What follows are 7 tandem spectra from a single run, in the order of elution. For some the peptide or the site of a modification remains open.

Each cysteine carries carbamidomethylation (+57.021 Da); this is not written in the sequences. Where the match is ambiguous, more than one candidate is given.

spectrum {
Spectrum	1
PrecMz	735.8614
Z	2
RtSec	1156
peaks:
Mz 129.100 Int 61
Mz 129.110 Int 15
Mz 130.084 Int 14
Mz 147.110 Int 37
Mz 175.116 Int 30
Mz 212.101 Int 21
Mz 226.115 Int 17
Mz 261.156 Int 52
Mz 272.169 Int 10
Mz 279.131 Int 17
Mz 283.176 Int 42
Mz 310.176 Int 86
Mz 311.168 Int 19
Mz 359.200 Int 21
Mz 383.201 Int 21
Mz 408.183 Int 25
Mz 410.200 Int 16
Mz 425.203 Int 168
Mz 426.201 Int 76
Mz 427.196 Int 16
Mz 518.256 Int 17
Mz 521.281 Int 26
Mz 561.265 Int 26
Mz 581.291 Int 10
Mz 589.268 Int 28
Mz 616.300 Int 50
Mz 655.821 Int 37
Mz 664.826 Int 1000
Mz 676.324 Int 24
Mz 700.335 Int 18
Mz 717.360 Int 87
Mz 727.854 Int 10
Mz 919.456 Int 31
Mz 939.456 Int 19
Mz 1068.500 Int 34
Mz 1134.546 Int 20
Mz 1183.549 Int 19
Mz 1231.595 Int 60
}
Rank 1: unidentified
Precursor neutral mass: 1469.708 Da

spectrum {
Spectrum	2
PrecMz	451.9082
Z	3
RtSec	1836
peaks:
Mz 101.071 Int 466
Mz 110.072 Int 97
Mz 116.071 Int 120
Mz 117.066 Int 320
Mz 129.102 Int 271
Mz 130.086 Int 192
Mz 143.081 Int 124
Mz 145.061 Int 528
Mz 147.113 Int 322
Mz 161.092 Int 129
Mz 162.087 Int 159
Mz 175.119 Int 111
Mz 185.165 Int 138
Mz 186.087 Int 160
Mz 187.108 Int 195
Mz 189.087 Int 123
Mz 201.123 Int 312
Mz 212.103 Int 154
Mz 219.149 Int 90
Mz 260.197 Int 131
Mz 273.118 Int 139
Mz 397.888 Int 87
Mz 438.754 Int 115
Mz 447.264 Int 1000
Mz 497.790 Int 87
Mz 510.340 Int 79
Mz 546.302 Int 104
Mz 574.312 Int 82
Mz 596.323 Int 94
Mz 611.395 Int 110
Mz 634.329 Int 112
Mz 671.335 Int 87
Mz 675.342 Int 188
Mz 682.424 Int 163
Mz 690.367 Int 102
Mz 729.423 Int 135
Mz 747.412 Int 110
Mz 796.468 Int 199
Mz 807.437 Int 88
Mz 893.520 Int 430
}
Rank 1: no peptide assigned
Precursor neutral mass: 1352.703 Da

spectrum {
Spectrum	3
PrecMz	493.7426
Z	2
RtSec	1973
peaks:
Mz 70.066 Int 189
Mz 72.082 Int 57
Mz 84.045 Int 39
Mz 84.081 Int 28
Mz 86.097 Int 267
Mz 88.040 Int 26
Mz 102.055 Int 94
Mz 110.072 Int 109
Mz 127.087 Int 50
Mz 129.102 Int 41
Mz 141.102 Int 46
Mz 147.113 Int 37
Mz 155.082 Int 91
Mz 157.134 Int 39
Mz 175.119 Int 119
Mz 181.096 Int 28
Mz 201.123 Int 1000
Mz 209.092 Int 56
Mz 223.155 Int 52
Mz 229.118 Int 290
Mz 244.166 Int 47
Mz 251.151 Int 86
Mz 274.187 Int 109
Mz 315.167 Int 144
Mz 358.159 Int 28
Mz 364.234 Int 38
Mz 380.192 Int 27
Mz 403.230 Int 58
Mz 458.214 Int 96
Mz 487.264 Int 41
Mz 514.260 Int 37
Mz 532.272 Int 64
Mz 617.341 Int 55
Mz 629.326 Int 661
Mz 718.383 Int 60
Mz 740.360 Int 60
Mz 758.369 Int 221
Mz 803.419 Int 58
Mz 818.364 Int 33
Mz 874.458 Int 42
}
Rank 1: DIEPEEVR (high, 95%)
Mass error: -1.0 ppm
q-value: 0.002
Precursor neutral mass: 985.471 Da
Residues the ladder does not order: D1-I2
What each peak is: 175.119 -> y1 | 274.187 -> y2 | 403.230 -> y3 | 532.272 -> y4 | 629.326 -> y5 | 315.167 -> y5²⁺ | 758.369 -> y6 | 229.118 -> b2 | 358.159 -> b3 | 514.260 -> y4-H2O | 740.360 -> y6-H2O | 88.040 -> a1 | 201.123 -> a2 | 70.066 -> immonium P | 72.082 -> immonium V | 84.045 -> immonium E-H2O | 86.097 -> immonium L/I | 102.055 -> immonium E

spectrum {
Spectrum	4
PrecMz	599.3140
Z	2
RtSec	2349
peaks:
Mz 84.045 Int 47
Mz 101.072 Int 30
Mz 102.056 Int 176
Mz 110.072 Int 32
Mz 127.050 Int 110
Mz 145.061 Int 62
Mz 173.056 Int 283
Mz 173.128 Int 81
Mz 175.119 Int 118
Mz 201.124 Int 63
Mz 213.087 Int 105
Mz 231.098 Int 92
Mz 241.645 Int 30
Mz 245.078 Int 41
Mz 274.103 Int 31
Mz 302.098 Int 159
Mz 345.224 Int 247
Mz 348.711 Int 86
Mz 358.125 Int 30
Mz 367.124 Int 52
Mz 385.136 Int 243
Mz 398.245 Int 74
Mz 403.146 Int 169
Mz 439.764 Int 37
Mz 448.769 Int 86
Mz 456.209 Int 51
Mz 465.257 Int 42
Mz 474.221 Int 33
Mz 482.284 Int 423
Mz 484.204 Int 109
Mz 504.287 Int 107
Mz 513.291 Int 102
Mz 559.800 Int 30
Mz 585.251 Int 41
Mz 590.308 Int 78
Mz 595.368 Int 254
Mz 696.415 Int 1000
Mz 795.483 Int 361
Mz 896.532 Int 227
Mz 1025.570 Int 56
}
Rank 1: not identified
Precursor neutral mass: 1196.613 Da

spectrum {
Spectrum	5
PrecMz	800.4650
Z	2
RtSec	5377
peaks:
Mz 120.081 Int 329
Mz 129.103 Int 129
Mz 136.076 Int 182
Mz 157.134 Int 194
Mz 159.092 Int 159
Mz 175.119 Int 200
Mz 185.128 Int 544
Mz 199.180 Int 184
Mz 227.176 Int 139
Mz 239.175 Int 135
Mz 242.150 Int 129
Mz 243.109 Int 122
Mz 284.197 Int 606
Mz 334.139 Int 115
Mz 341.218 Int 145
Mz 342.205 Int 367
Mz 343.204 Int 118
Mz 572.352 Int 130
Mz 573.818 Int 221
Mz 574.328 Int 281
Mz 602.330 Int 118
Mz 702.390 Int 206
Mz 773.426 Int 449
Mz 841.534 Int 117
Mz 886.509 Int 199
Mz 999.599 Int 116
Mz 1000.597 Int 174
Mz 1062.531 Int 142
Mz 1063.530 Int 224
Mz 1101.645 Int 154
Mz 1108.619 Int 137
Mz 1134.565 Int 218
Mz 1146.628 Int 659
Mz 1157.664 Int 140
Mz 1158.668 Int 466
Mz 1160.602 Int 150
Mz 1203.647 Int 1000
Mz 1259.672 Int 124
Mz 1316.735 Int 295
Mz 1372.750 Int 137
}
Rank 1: unidentified
Precursor neutral mass: 1598.915 Da

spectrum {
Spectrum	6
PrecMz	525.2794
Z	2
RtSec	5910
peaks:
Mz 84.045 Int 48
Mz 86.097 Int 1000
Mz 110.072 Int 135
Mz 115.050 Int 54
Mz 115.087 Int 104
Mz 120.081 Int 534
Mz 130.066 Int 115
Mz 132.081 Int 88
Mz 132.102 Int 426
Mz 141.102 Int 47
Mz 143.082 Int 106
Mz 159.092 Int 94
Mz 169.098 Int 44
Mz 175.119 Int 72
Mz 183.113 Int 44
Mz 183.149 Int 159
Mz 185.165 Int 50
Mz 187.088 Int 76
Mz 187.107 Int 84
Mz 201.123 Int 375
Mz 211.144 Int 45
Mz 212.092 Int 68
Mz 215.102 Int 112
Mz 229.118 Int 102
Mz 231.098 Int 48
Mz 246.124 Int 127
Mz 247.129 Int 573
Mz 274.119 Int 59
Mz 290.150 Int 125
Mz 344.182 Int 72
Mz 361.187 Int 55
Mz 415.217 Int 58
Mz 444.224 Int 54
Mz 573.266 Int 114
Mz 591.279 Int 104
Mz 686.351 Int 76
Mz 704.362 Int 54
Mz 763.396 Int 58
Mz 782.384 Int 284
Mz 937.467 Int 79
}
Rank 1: AAFATELVDI (very high, 98%)
Mass error: +0.2 ppm
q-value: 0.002
Precursor neutral mass: 1048.544 Da
Residues the ladder does not order: T5-E6
What each peak is: 132.102 -> y1 | 247.129 -> y2 | 143.082 -> b2 | 290.150 -> b3 | 361.187 -> b4 | 591.279 -> b6 | 704.362 -> b7 | 229.118 -> y2-H2O | 444.224 -> b5-H2O | 573.266 -> b6-H2O | 686.351 -> b7-H2O | 115.087 -> a2 | 187.107 -> int(VD-CO) | 215.102 -> int(VD) | 231.098 -> int(TE) | 344.182 -> int(TEL) | 415.217 -> int(ATEL) | 84.045 -> immonium E-H2O | 86.097 -> immonium L/I | 120.081 -> immonium F

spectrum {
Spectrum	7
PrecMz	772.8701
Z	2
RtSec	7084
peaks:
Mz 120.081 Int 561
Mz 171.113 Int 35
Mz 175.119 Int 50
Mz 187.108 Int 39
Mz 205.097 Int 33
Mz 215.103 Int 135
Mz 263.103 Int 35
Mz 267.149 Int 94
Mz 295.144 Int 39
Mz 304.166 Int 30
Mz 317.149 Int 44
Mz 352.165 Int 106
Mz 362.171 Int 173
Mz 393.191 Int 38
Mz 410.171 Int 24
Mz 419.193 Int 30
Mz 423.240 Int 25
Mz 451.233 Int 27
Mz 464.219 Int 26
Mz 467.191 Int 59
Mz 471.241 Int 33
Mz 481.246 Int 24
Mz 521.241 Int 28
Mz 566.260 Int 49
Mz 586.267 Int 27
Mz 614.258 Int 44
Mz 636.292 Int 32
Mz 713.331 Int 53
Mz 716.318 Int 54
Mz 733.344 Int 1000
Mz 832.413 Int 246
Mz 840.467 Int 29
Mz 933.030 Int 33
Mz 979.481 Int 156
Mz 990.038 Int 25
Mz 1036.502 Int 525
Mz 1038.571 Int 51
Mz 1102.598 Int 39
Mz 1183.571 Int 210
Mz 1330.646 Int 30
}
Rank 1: no peptide assigned
Precursor neutral mass: 1543.726 Da

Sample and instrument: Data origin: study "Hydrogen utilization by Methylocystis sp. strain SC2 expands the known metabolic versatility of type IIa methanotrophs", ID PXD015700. The sample material stems from Methylocystis hydrogenophila. The sample: strain: SC2; material: cells. Digestion protease: trypsin. Instrument: Q Exactive.